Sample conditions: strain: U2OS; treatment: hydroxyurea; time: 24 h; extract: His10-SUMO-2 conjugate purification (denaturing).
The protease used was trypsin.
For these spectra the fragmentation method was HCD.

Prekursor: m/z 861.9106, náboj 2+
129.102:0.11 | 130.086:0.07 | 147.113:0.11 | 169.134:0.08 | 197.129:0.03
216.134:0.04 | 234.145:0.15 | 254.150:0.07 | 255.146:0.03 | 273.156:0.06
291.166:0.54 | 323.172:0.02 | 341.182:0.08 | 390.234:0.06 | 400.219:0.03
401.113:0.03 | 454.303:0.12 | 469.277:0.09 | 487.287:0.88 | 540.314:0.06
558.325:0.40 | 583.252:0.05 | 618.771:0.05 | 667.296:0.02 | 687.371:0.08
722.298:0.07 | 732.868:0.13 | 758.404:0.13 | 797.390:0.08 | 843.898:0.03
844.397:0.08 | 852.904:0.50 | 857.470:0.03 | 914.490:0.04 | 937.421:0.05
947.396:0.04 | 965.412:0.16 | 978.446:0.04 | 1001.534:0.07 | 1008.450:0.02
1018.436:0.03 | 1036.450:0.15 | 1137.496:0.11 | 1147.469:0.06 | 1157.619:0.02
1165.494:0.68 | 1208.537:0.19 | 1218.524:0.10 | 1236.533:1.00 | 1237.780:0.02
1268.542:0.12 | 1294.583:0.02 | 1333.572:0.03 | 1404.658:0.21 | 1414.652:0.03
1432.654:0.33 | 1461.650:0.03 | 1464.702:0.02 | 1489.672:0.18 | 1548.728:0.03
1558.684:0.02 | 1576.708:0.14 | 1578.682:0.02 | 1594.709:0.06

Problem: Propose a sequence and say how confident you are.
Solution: EEC(+57.02)FRSGVAEAPVGSK [secure]

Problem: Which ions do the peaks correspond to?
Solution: 1236.533 b11+ | 487.287 y5+ | 1165.494 b10+ | 291.166 y3+ | 852.904 prec-H2O++ | 558.325 y6+ | 1432.654 b13+ | 1404.658 a13+ | 1208.537 a11+ | 1489.672 b14+ | 965.412 b8+ | 1036.450 b9+ | 234.145 y2+ | 1576.708 b15+ | 732.868 y14++ | 758.404 y8+ | 129.102 y1-H2O+ | 1137.496 a10+ | 147.113 y1+ | 1218.524 b11-H2O+ | 469.277 y5-H2O+ | 797.390 y15++ | 687.371 y7+ | 341.182 int. PVGS | 169.134 int. PV-CO | 1001.534 y11+ | 254.150 int. PVG | 722.298 b5+ | 130.086 y1-NH3+ | 540.314 y6-H2O+ | 390.234 y4+ | 1147.469 b10-H2O+ | 273.156 y3-H2O+ | 618.771 b11++ | 937.421 a8+ | 583.252 b10++ | 947.396 b8-H2O+ | 914.490 y10+ | 216.134 y2-H2O+ | 197.129 int. PV | 401.113 b3-H2O+ | 1018.436 b9-H2O+ | 857.470 y9+ | 1333.572 b12+ | 1414.652 b13-H2O+ | 667.296 b12++ | 1558.684 b15-H2O+ | 1157.619 y12+ | 1008.450 a9+